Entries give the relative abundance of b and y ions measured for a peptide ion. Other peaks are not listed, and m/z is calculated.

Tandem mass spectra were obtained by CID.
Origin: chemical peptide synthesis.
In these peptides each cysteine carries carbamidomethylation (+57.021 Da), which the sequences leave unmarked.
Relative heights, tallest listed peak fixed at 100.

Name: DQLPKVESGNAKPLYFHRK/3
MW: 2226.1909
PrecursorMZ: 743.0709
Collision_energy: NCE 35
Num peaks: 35
244.093 12 b2
341.200 6 b6 2+
357.177 5 b3
440.273 3 y3
454.230 10 b4
480.774 14 y7 2+
544.822 3 y8 2+
570.288 3 b11 2+
580.340 2 y9 2+
582.325 3 b5
587.341 5 y4
634.336 2 b12 2+
637.362 3 y10 2+
665.873 2 y11 2+
681.393 3 b6
682.862 3 b13 2+
709.389 13 y12 2+
750.405 5 y5
773.910 7 y13 2+
810.436 3 b7
823.444 12 y14 2+
863.489 7 y6
887.492 4 y15 2+
894.470 6 b16 2+
897.468 3 b8
936.018 100 y16 2+
954.489 2 b9
960.541 64 y7
962.999 12 b17 2+
992.560 9 y17 2+
1041.050 2 b18 2+
1068.532 2 b10
1088.636 2 y8
1139.569 9 b11
1267.664 3 b12

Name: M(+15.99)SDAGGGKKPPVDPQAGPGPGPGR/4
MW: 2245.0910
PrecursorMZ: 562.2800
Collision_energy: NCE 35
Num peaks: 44
235.075 1 b2
242.137 16 y5 2+
319.174 45 y7 2+
329.193 6 y3
347.685 12 y8 2+
350.102 2 b3
381.194 1 b12 3+
383.204 5 y9 2+
386.215 8 y4
419.536 4 b13 3+
421.139 2 b4
473.227 2 b10 2+
483.267 62 y5
494.573 13 b15 3+
495.759 12 y11 2+
509.607 3 y16 3+
518.252 27 b16 3+
521.753 2 b11 2+
535.182 8 b6
537.259 39 b17 3+
540.289 22 y6
552.306 1 y17 3+
553.273 31 y12 2+
569.610 4 b18 3+
588.618 35 b19 3+
620.969 2 b20 3+
628.801 18 b13 2+
633.006 2 y21 3+
637.342 28 y7
639.976 7 b21 3+
671.348 3 y22 3+
672.327 1 b22 3+
677.327 6 b14 2+
691.334 2 b23 3+
694.363 10 y8
700.359 4 y23 3+
720.298 1 b8
741.356 15 b15 2+
765.400 6 y9
776.875 22 b16 2+
805.386 100 b17 2+
882.423 28 b19 2+
884.976 1 y19 2+
990.512 1 y11

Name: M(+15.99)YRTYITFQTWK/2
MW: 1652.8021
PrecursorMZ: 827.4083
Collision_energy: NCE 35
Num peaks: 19
333.192 24 y2
434.240 29 y3
543.785 12 y8 2+
562.298 12 y4
568.255 6 b4
661.316 24 b10 2+
709.367 18 y5
731.318 18 b5
753.891 6 y11 2+
810.414 100 y6
844.402 47 b6
923.499 12 y7
945.450 41 b7
1086.562 12 y8
1092.518 47 b8
1187.609 12 y9
1220.577 53 b9
1321.625 65 b10
1507.704 35 b11

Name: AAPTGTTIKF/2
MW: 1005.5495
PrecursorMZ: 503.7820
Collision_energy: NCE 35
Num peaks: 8
166.086 2 y1
294.181 2 y2
421.243 3 b9 2+
432.745 100 y8 2+
666.382 2 y6
713.383 3 b8
841.478 4 b9
864.483 5 y8

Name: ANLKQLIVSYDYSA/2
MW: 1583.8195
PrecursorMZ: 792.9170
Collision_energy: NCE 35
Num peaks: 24
299.171 1 b3
340.150 4 y3
427.266 2 b4
455.177 4 y4
484.300 2 b9 2+
555.325 3 b5
618.241 9 y5
623.346 13 b11 2+
668.409 15 b6
700.377 5 y12 2+
705.273 69 y6
748.393 27 b13 2+
757.398 6 y13 2+
781.493 35 b7
804.341 13 y7
880.561 100 b8
917.425 10 y8
967.594 16 b9
1030.509 2 y9
1130.657 14 b10
1158.568 3 y10
1245.684 12 b11
1286.663 2 y11
1408.747 4 b12

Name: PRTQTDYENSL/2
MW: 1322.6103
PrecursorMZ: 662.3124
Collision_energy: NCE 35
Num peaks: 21
219.134 5 y2
254.161 5 b2
292.661 3 b5 2+
333.177 6 y3
355.209 1 b3
462.219 4 y4
483.267 10 b4
496.228 7 b8 2+
553.249 44 b9 2+
584.315 15 b5
596.765 100 b10 2+
613.786 3 y10 2+
625.283 13 y5
699.342 38 b6
740.310 2 y6
841.357 3 y7
862.405 30 b7
991.448 48 b8
1070.464 5 y9
1105.491 18 b9
1192.523 1 b10

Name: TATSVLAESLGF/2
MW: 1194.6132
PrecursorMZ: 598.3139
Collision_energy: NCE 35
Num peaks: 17
173.092 1 b2
223.108 16 y2
336.192 8 y3
423.224 61 y4
460.240 16 b5
552.266 100 y5
573.324 65 b6
623.304 81 y6
644.361 58 b7
736.388 38 y7
773.404 80 b8
835.456 3 y8
860.436 6 b9
922.488 6 y9
973.520 12 b10
1023.536 1 y10
1030.542 24 b11

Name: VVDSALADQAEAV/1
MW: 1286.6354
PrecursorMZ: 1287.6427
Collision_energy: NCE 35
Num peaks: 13
585.324 3 b6
632.289 1 y6
656.361 9 b7
703.326 3 y7
771.388 10 b8
816.410 5 y8
887.447 1 y9
899.447 22 b9
970.484 39 b10
974.479 2 y10
1089.506 3 y11
1099.527 55 b11
1170.564 100 b12

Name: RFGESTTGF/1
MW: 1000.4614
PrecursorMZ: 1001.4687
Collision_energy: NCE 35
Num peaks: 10
304.177 9 b2
361.198 7 b3
425.203 3 y4
490.241 100 b4
577.273 8 b5
678.321 10 b6
698.299 3 y7
779.368 9 b7
836.390 40 b8
845.368 11 y8